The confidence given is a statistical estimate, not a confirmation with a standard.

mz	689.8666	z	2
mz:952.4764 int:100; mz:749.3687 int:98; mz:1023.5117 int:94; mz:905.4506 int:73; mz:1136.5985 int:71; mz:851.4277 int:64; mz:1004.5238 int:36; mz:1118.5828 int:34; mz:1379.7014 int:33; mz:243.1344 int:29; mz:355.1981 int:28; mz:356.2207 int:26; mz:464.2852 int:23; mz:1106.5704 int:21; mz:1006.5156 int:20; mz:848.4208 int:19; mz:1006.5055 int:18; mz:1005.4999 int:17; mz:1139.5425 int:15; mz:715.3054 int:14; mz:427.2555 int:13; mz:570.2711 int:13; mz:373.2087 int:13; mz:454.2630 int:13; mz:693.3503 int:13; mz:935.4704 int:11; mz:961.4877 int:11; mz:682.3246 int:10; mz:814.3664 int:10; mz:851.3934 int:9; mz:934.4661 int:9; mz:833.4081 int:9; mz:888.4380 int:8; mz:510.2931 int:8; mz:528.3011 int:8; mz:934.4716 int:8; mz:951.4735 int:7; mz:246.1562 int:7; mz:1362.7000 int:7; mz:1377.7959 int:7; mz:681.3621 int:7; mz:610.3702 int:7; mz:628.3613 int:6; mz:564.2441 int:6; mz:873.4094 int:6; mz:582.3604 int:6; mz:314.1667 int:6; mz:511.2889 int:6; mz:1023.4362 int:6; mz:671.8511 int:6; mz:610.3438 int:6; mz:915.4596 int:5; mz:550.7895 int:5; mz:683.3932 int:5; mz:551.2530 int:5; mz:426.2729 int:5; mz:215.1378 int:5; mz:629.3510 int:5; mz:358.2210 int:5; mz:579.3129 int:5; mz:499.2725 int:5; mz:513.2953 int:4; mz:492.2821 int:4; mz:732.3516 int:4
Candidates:
- LELATTGNDGFIK: likely, 65%
- LELATTGNDGFLK: long shot, 35%
Ions assigned (best match): 952.4764 = y9; 1023.5117 = y10; 1136.5985 = y11; 851.4277 = y8; 1118.5828 = y11-18; 243.1344 = b2; 356.2207 = b3; 464.2852 = y4; 1006.5055 = y10-18 isotope; 1005.4999 = y10-18; 427.2555 = b4; 693.3503 = y6; 935.4704 = y9-18 isotope; 934.4661 = y9-18; 833.4081 = y8-18; 510.2931 = b5-18; 528.3011 = b5; 681.3621 = parent-17(2+); 215.1378 = a2; 629.3510 = b6; 579.3129 = y5

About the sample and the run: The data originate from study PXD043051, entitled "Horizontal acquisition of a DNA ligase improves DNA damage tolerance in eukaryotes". The biological source of the sample is Adineta vaga. Experimental condition: material: whole animal soluble protein extract. Digestion of the proteins employed trypsin. Mass spectrometer used: timsTOF Pro.